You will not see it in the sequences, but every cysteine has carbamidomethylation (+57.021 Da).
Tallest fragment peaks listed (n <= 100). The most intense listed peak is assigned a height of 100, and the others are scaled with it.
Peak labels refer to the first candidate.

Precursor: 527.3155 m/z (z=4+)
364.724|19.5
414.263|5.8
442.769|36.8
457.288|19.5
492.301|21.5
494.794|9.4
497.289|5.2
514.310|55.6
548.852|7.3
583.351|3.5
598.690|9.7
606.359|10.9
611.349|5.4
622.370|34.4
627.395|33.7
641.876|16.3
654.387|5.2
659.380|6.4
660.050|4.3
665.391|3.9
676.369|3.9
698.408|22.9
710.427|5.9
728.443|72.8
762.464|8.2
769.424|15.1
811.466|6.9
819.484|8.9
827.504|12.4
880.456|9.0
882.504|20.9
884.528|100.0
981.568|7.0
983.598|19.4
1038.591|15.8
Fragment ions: 457.288 -> y4; 514.310 -> y5 +G; 627.395 -> y6 +L; 728.443 -> y7 +T; 364.724 -> y7++; 827.504 -> y8 +V; 414.263 -> y8++; 884.528 -> y9 +G; 442.769 -> y9++; 983.598 -> y10 +V; 492.301 -> y10++; 548.852 -> y11++ +L; 606.359 -> y12++ +D; 641.876 -> y13++ +A; 698.408 -> y14++ +L; 762.464 -> y15++ +K; 819.484 -> y16++ +N; 598.690 -> y18+++ +GV; 622.370 -> y19+++ +A; 497.289 -> y5-NH3; 710.427 -> y7-H2O
Proposed peptide: LQAGVNKLADLVGVTLGPKGR [99%]
Mods: none
Bond coverage: 15 of 20
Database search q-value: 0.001
Measured neutral mass: 2105.233 Da

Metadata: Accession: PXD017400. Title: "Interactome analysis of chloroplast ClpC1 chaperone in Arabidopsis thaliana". Biological source: Arabidopsis thaliana. Sample conditions: material: rosette leaf, StrepTactin affinity eluate. The sample was digested using trypsin. Instrument used: Q Exactive.